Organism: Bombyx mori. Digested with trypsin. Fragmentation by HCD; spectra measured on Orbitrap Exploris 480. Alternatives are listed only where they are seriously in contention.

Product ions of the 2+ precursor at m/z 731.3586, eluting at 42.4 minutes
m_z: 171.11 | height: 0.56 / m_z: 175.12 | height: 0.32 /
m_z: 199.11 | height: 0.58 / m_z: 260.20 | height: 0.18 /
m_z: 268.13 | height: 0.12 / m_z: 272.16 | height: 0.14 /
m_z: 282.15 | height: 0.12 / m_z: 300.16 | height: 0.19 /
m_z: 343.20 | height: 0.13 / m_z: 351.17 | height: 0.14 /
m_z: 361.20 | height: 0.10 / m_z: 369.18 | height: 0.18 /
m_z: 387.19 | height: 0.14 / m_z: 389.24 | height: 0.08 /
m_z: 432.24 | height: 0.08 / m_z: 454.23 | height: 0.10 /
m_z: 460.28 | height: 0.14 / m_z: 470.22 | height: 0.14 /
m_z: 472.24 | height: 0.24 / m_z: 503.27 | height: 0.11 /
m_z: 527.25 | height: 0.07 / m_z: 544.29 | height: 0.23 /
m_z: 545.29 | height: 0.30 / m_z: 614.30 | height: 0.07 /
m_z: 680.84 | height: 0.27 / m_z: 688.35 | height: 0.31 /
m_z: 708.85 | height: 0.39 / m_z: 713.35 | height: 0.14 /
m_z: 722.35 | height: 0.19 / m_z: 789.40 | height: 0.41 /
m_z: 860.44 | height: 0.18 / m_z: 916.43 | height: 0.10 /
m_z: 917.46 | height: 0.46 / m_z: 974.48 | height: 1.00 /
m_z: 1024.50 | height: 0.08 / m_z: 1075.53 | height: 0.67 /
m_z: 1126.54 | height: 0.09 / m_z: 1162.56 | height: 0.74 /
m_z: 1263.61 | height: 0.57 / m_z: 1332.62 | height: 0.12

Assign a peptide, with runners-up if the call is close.
TPTSTGGATGQAAWR
Conf.: high, 99%

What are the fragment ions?
a2 171.11, y1 175.12, b2 199.11, a3 272.16, b3-H2O 282.15, b3 300.16, y2 361.20, b4-H2O 369.18, b4 387.19, y3 432.24, b5-H2O 470.22, y4 503.27, b6-H2O 527.25, y14++ 680.84, y6 688.35, p-H2O++ 722.35, y7 789.40, y8 860.44, y9 917.46, y10 974.48, y11 1075.53, y12 1162.56, y13 1263.61

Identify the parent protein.
LIM zinc-binding domain-containing protein (A0A8R1WIM7), residues 123 to 137; the same sequence is also encoded elsewhere (other genes: 1).

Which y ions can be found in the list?
y1, y2, y3, y4, y6, y7, y8, y9, y10, y11, y12, y13 and y14.

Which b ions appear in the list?
b2, b3 and b4.

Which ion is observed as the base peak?
m/z 974.48 is due to y10, that is, the last 10 residues (GGATGQAAWR), charge 1+.